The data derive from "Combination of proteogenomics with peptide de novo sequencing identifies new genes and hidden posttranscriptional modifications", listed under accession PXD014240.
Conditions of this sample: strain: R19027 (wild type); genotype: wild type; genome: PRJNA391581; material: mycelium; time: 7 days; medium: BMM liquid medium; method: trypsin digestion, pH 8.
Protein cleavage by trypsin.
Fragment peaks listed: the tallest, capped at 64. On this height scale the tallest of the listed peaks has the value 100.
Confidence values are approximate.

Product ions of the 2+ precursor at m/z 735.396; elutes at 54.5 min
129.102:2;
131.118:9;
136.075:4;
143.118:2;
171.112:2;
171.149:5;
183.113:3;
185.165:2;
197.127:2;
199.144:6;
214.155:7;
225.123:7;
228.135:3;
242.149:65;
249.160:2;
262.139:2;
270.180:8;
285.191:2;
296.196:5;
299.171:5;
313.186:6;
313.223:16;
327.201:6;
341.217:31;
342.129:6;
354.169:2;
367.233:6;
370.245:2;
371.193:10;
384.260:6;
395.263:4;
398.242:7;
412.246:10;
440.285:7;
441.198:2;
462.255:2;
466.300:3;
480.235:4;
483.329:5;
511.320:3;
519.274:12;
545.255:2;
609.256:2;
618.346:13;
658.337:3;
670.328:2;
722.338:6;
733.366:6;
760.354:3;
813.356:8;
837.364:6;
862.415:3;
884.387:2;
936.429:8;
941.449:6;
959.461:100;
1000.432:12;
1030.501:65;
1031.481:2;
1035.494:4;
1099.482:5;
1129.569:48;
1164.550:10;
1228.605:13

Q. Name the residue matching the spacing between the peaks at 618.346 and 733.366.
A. Difference 115.020, in line with aspartate (D) (residue mass 115.027).

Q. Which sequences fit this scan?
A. AGIVVAPEDVGSLDK
Confidence in the match: very high, 99%

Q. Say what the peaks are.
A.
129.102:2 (y1-H2O+);
131.118:9 (?);
136.075:4 (?);
143.118:2 (int GI-CO);
171.112:2 (int GI);
171.149:5 (int VV-CO);
183.113:3 (?);
185.165:2 (?);
197.127:2 (?);
199.144:6 (int VV);
214.155:7 (a3+);
225.123:7 (?);
228.135:3 (?);
242.149:65 (b3+);
249.160:2 (?);
262.139:2 (y2+);
270.180:8 (int GIV);
285.191:2 (?);
296.196:5 (?);
299.171:5 (?);
313.186:6 (?);
313.223:16 (a4+);
327.201:6 (?);
341.217:31 (b4+);
342.129:6 (int PED);
354.169:2 (?);
367.233:6 (int VVAP);
370.245:2 (?);
371.193:10 (?);
384.260:6 (?);
395.263:4 (?);
398.242:7 (?);
412.246:10 (?);
440.285:7 (b5+);
441.198:2 (int PEDV);
462.255:2 (y4+);
466.300:3 (?);
480.235:4 (y9++);
483.329:5 (a6+);
511.320:3 (b6+);
519.274:12 (y5+);
545.255:2 (?);
609.256:2 (?);
618.346:13 (y6+);
658.337:3 (?);
670.328:2 (?);
722.338:6 (?);
733.366:6 (y7+);
760.354:3 (?);
813.356:8 (?);
837.364:6 (?);
862.415:3 (y8+);
884.387:2 (?);
936.429:8 (?);
941.449:6 (y9-H2O+);
959.461:100 (y9+);
1000.432:12 (?);
1030.501:65 (y10+);
1031.481:2 (?);
1035.494:4 (?);
1099.482:5 (?);
1129.569:48 (y11+);
1164.550:10 (?);
1228.605:13 (?)
Looks chimeric with: LQEVYDLM[+15.9949]EEGK/2 at m/z 735.34, with b3+ (371.193), y5+ (609.256), y6+ (722.338), y7+ (837.364), y8+ (1000.432)